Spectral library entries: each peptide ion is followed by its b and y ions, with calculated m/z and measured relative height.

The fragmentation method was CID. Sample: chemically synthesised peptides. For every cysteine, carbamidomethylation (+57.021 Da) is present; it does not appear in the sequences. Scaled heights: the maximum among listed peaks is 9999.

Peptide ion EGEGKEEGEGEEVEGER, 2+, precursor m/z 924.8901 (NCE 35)
-----
316.114 = 200 "b3"
361.183 = 2700 "y3"
373.135 = 500 "b4"
408.672 = 200 "b8^2"
452.704 = 100 "y8^2"
490.226 = 2700 "y4"
501.230 = 800 "b5"
501.704 = 100 "b10^2"
517.225 = 100 "y9^2"
566.225 = 400 "b11^2"
589.294 = 3200 "y5"
610.257 = 200 "y11^2"
630.273 = 1300 "b6"
630.747 = 300 "b12^2"
680.281 = 300 "b13^2"
718.337 = 2500 "y6"
738.826 = 4399 "y13^2"
759.316 = 2500 "b7"
767.337 = 8300 "y14^2"
773.313 = 3000 "b15^2"
816.337 = 1000 "b8"
831.858 = 400 "y15^2"
847.379 = 900 "y7"
860.369 = 5000 "y16^2"
904.401 = 7797 "y8"
945.380 = 1400 "b9"
1002.401 = 200 "b10"
1033.443 = 1700 "y9"
1090.465 = 9999 "y10"
1131.444 = 600 "b11"
1219.507 = 5898 "y11"
1260.486 = 700 "b12"
1348.550 = 7201 "y12"
1359.555 = 1000 "b13"
1476.645 = 1000 "y13"
1488.597 = 700 "b14"
1533.666 = 300 "y14"
1674.661 = 700 "b16"
-----

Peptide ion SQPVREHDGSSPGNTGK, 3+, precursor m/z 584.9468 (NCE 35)
-----
216.098 = 800 "b2"
305.182 = 300 "y3"
417.714 = 300 "b7^2"
475.228 = 700 "b8^2"
476.246 = 100 "y5"
503.739 = 100 "b9^2"
547.255 = 200 "b10^2"
568.320 = 600 "b5"
573.299 = 1300 "y6"
671.311 = 200 "y13^2"
720.845 = 300 "y14^2"
769.371 = 9999 "y15^2"
804.385 = 900 "y9"
919.412 = 200 "y10"
-----

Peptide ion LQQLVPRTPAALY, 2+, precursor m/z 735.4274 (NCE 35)
-----
242.150 = 300 "b2"
295.165 = 200 "y2"
370.208 = 400 "b3"
437.239 = 200 "y4"
483.293 = 600 "b4"
534.292 = 400 "y5"
582.361 = 3899 "b5"
588.348 = 900 "b11^2"
614.856 = 400 "y11^2"
635.340 = 900 "y6"
644.890 = 7201 "b12^2"
678.885 = 200 "y12^2"
679.414 = 200 "b6"
791.441 = 100 "y7"
835.515 = 500 "b7"
888.494 = 9999 "y8"
936.562 = 700 "b8"
987.562 = 900 "y9"
1100.646 = 400 "y10"
1104.652 = 200 "b10"
1175.690 = 600 "b11"
1228.705 = 500 "y11"
-----

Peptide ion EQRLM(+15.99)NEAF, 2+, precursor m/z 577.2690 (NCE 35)
-----
166.086 = 1000 "y1"
237.123 = 1899 "y2"
258.108 = 200 "b2"
366.166 = 200 "y3"
414.210 = 700 "b3"
448.718 = 200 "y7^2"
459.211 = 1400 "b7^2"
480.209 = 2099 "y4"
494.729 = 9999 "b8^2"
512.748 = 200 "y8^2"
527.294 = 500 "b4"
627.244 = 500 "y5"
674.329 = 1000 "b5"
740.328 = 400 "y6"
788.372 = 300 "b6"
896.429 = 600 "y7"
917.415 = 1999 "b7"
988.452 = 1100 "b8"
-----

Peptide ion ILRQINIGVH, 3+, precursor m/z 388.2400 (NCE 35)
-----
156.077 = 1100 "y1"
213.129 = 300 "y4^2"
227.175 = 1500 "b2"
255.145 = 200 "y2"
256.171 = 400 "b4^2"
270.150 = 600 "y5^2"
312.167 = 5200 "y3"
326.692 = 300 "y6^2"
369.735 = 4399 "b6^2"
425.251 = 3601 "y4"
426.277 = 2300 "b7^2"
454.787 = 100 "b8^2"
468.772 = 9999 "y8^2"
504.322 = 200 "b9^2"
511.335 = 1100 "b4"
525.314 = 4899 "y9^2"
539.294 = 3200 "y5"
624.419 = 700 "b5"
738.462 = 1000 "b6"
-----

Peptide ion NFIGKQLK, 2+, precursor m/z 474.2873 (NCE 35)
-----
147.113 = 300 "y1"
260.197 = 300 "y2"
262.119 = 3000 "b2"
287.190 = 100 "y5^2"
343.732 = 900 "y6^2"
344.692 = 200 "b6^2"
375.203 = 3000 "b3"
388.255 = 500 "y3"
417.266 = 2300 "y7^2"
432.224 = 200 "b4"
516.350 = 400 "y4"
560.319 = 1200 "b5"
573.372 = 7402 "y5"
686.456 = 9999 "y6"
688.378 = 500 "b6"
801.462 = 1300 "b7"
833.524 = 200 "y7"
-----

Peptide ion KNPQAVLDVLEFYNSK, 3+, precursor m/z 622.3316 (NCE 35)
-----
234.145 = 600 "y2"
243.145 = 600 "b2"
319.685 = 400 "b6^2"
329.663 = 100 "y5^2"
348.188 = 3501 "y3"
376.227 = 700 "b7^2"
394.185 = 300 "y6^2"
433.740 = 1300 "b8^2"
450.727 = 800 "y7^2"
468.257 = 500 "b4"
483.274 = 6601 "b9^2"
500.261 = 500 "y8^2"
511.251 = 4599 "y4"
539.294 = 3899 "b5"
557.774 = 1000 "y9^2"
604.338 = 9999 "b11^2"
614.316 = 1100 "y10^2"
638.362 = 1500 "b6"
658.320 = 6401 "y5"
663.851 = 700 "y11^2"
677.872 = 4499 "b12^2"
699.369 = 4399 "y12^2"
751.446 = 800 "b7"
759.404 = 5200 "b13^2"
763.398 = 300 "y13^2"
787.362 = 7997 "y6"
816.425 = 1899 "b14^2"
859.941 = 800 "b15^2"
866.473 = 1300 "b8"
868.946 = 400 "y15^2"
900.446 = 3701 "y7"
965.541 = 2099 "b9"
999.515 = 300 "y8"
1078.625 = 300 "b10"
1114.542 = 400 "y9"
1227.626 = 400 "y10"
-----

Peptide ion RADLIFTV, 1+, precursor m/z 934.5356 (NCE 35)
-----
343.172 = 9999 "b3"
456.257 = 3100 "b4"
569.341 = 2099 "b5"
716.409 = 3798 "b6"
817.457 = 5097 "b7"
-----

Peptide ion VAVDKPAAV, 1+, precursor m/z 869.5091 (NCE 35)
-----
270.181 = 200 "b3"
357.213 = 500 "y4"
385.208 = 3798 "b4"
485.308 = 1999 "y5"
513.303 = 3701 "b5"
600.335 = 1700 "y6"
610.356 = 800 "b6"
681.393 = 1999 "b7"
699.404 = 1000 "y7"
752.430 = 9999 "b8"
770.441 = 1000 "y8"
-----

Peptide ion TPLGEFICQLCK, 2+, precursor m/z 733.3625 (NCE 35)
-----
307.143 = 1999 "y2"
312.192 = 1500 "b3"
369.213 = 900 "b4"
411.204 = 100 "y6^2"
420.228 = 1000 "y3"
498.256 = 2400 "b5"
548.286 = 1800 "y4"
549.260 = 200 "y8^2"
577.770 = 200 "y9^2"
634.312 = 2800 "y10^2"
645.324 = 1600 "b6"
682.839 = 5800 "y11^2"
708.317 = 8100 "y5"
758.408 = 2300 "b7"
821.401 = 5400 "y6"
918.439 = 900 "b8"
968.469 = 9501 "y7"
1046.498 = 1200 "b9"
1097.512 = 3300 "y8"
1154.533 = 9999 "y9"
1159.582 = 2300 "b10"
1267.617 = 2700 "y10"
1319.612 = 1600 "b11"
-----

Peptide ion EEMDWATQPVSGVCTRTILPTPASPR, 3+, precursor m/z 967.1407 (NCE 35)
-----
505.160 = 200 "b4"
527.294 = 200 "y5"
604.859 = 200 "y11^2"
655.383 = 400 "y12^2"
691.239 = 300 "b5"
725.394 = 1600 "y7"
735.398 = 1100 "y13^2"
762.276 = 500 "b6"
784.932 = 200 "y14^2"
813.443 = 900 "y15^2"
838.478 = 1899 "y8"
856.959 = 1800 "y16^2"
863.324 = 400 "b7"
906.493 = 400 "y17^2"
924.406 = 500 "b16^2"
951.562 = 300 "y9"
955.020 = 9999 "y18^2"
991.383 = 900 "b8"
1019.049 = 1999 "y19^2"
1031.472 = 600 "b18^2"
1052.610 = 300 "y10"
1069.573 = 3601 "y20^2"
1088.014 = 300 "b19^2"
1088.435 = 1100 "b9"
1105.092 = 3200 "y21^2"
1187.504 = 200 "b10"
1198.131 = 1000 "y22^2"
1255.645 = 200 "y23^2"
1271.109 = 100 "b23^2"
1274.536 = 100 "b11"
1314.625 = 200 "b24^2"
1430.626 = 100 "b13"
-----

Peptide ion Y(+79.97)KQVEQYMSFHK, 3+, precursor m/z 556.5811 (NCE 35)
-----
216.124 = 563 "y3^2"
259.640 = 704 "y4^2"
284.172 = 845 "y2"
300.133 = 141 "b4^2"
325.160 = 986 "y5^2"
364.654 = 1831 "b5^2"
372.132 = 2254 "b2"
406.692 = 3098 "y6^2"
428.684 = 2395 "b6^2"
431.240 = 1408 "y3"
470.721 = 1831 "y7^2"
500.190 = 4367 "b3"
510.215 = 3803 "b7^2"
518.272 = 9999 "y4"
535.242 = 4085 "y8^2"
575.736 = 563 "b8^2"
584.776 = 422 "y9^2"
599.259 = 3239 "b4"
619.252 = 704 "b9^2"
648.806 = 141 "y10^2"
649.313 = 8871 "y5"
692.786 = 1127 "b10^2"
712.853 = 704 "y11^2"
728.302 = 4085 "b5"
761.315 = 2816 "b11^2"
812.376 = 6478 "y6"
856.360 = 3239 "b6"
940.435 = 1268 "y7"
1019.423 = 986 "b7"
-----